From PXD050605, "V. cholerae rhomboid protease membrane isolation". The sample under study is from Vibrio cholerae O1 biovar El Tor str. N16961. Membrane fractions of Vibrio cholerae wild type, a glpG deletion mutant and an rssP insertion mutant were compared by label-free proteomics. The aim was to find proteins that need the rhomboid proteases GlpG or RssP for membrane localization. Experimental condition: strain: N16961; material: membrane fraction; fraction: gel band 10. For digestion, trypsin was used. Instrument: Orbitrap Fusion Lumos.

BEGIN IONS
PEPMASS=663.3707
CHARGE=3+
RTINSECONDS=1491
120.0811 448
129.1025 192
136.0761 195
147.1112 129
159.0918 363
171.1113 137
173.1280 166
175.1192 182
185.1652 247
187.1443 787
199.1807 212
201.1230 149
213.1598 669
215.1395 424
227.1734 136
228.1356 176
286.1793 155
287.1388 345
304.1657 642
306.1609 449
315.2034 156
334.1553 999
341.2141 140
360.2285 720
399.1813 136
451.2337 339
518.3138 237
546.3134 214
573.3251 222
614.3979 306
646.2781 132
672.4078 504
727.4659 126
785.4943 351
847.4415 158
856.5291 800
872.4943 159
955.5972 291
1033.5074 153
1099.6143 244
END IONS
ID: TIAFAGIC[+57.0215]QAVALVQQVAK - 90%
Modifications: carbamidomethylation on C8 | Elemental formula: C89H150N24O25S | Monoisotopic mass: 1987.0925 Da | Precursor error: -1.1 ppm | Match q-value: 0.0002 | Protein: High frequency lysogenization protein HflD homolog (hflD, Q9KSX9) | Position in protein: 9-27 | Taxon: Vibrio cholerae
Peak annotations: 147.1112: y1+, 573.3251: y5+, 672.4078: y6+, 785.4943: y7+, 856.5291: y8+, 955.5972: y9+, 215.1395: b2+, 286.1793: b3+, 1033.5074: b10+, 129.1025: y1-H2O+, 201.1230: y2-NH3+, 187.1443: a2+, 120.0811: imm(F)